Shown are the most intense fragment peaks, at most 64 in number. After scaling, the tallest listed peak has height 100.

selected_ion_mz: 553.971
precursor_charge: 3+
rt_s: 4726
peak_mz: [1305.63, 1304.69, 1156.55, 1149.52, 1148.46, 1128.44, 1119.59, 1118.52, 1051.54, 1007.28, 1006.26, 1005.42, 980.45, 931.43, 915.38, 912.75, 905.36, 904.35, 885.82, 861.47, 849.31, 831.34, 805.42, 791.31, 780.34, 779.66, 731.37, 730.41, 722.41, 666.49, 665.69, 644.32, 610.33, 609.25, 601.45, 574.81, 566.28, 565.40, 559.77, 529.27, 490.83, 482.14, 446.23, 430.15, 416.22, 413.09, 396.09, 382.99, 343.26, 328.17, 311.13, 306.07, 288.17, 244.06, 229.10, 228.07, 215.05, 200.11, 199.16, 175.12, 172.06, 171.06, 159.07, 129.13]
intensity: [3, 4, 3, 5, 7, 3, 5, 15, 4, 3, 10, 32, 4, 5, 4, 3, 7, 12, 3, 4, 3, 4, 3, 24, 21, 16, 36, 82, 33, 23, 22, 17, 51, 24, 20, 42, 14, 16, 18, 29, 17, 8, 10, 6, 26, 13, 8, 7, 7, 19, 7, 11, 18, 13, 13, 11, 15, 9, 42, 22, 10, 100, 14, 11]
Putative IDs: unknown
Observed mass: 1658.891 Da

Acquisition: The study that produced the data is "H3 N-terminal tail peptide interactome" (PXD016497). The sample was prepared from Xenopus laevis. The sample: material: egg extract; extract: biotinylated H3.3 N-terminal tail peptide pull-down, streptavidin beads. Proteins were proteolysed with trypsin. The peptide ions were fragmented by HCD; the mass spectrometer was Orbitrap Fusion. Fragment masses are of low resolution, good to about 0.5 m/z.